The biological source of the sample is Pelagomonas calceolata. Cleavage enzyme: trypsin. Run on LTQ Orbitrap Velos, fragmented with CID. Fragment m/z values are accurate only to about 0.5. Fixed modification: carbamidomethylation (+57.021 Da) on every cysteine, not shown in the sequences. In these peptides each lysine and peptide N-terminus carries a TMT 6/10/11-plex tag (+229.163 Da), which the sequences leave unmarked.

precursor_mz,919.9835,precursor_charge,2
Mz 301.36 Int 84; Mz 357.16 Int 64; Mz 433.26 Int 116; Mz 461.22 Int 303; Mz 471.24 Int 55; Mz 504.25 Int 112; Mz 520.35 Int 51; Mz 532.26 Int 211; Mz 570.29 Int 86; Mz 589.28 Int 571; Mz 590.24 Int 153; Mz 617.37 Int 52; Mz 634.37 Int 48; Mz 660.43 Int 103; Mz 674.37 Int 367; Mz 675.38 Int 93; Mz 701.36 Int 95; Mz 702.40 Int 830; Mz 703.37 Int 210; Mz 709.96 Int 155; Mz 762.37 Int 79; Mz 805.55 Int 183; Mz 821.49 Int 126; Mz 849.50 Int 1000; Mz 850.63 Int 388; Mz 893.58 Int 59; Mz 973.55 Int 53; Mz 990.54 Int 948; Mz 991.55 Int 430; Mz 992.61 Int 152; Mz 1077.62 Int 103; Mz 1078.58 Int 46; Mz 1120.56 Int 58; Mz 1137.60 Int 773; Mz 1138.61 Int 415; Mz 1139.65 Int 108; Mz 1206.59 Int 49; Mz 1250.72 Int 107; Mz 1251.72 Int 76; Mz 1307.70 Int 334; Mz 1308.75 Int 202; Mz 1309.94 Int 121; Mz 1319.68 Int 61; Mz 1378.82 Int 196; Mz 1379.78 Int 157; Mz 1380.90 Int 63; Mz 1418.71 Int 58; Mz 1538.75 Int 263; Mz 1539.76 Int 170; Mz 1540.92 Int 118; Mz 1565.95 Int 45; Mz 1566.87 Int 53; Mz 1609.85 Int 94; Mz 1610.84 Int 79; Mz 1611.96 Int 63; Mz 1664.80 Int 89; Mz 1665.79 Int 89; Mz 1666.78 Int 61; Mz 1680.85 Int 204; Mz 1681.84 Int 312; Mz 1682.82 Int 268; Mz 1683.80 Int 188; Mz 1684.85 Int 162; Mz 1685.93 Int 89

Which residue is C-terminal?
Arginine (R).

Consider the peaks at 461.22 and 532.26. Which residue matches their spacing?
Here the gap is 71.04, a match for alanine (A) with its residue mass of 71.04.

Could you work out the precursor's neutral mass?
First m/z − 1.00728, then × 2: 1837.952 Da.

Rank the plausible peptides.
ACAGIFPMQNVFVR (prob. 99%)

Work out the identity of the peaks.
[(301.36, "b1"), (433.26, "a2"), (461.22, "b2"), (504.25, "a3"), (520.35, "y4"), (532.26, "b3"), (589.28, "b4"), (590.24, "b4 isotope"), (617.37, "y5-NH3"), (634.37, "y5"), (674.37, "a5"), (702.40, "b5"), (703.37, "b5 isotope"), (762.37, "y6"), (821.49, "a6"), (849.50, "b6"), (850.63, "b6 isotope"), (893.58, "y7"), (973.55, "y8-NH3"), (990.54, "y8"), (991.55, "y8 isotope"), (1077.62, "b8"), (1078.58, "b8 isotope"), (1120.56, "y9-NH3"), (1137.60, "y9"), (1138.61, "y9 isotope"), (1250.72, "y10"), (1251.72, "y10 isotope"), (1307.70, "y11"), (1308.75, "y11 isotope"), (1319.68, "b10"), (1378.82, "y12"), (1379.78, "y12 isotope"), (1418.71, "b11"), (1538.75, "y13"), (1539.76, "y13 isotope"), (1565.95, "b12"), (1566.87, "b12 isotope"), (1664.80, "b13"), (1665.79, "b13 isotope")]

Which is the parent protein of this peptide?
40S ribosomal protein S3a (PCAL00307_LOCUS13193, A0A7S4E908), residues 226 to 239 (shared; other genes: 2).

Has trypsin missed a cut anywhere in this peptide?
No.

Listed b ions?
b1, b2, b3, b4, b5, b6, b8, b10, b11, b12 and b13.